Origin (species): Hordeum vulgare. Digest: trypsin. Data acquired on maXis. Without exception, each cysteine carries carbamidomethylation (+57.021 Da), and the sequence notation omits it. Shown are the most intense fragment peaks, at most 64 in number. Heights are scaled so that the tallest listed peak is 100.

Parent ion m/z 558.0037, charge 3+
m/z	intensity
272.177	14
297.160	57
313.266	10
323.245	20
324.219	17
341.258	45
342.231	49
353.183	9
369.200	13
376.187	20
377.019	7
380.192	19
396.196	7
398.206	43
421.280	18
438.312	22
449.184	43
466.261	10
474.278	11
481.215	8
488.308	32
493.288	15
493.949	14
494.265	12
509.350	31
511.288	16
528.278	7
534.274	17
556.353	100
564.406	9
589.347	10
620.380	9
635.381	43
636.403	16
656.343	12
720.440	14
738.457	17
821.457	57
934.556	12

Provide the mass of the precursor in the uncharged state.
With 1.00728 as the proton mass, (m/z − 1.00728) × 3 = 1670.989 Da.

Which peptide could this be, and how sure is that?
{"KVIPAQTLWFDILK": "99%"}

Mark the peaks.
297.160: internal PAQ | 313.266: a3 | 323.245: b3-H2O | 341.258: b3 | 376.187: internal FDI | 398.206: internal PAQT | 421.280: b4-NH3 | 438.312: b4 | 449.184: internal WFD | 488.308: y4 | 509.350: b5 | 511.288: internal PAQTL | 620.380: b6-NH3 | 635.381: y5 | 720.440: b7-H2O | 738.457: b7 | 821.457: y6 | 934.556: y7

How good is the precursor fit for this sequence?
Computed m/z 557.9993, giving +7.9 ppm error.

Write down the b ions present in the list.
b3, b4, b5 and b7.

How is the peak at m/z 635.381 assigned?
Assignment for m/z 635.381: y5, i.e. the last 5 residues (FDILK), charge 1+.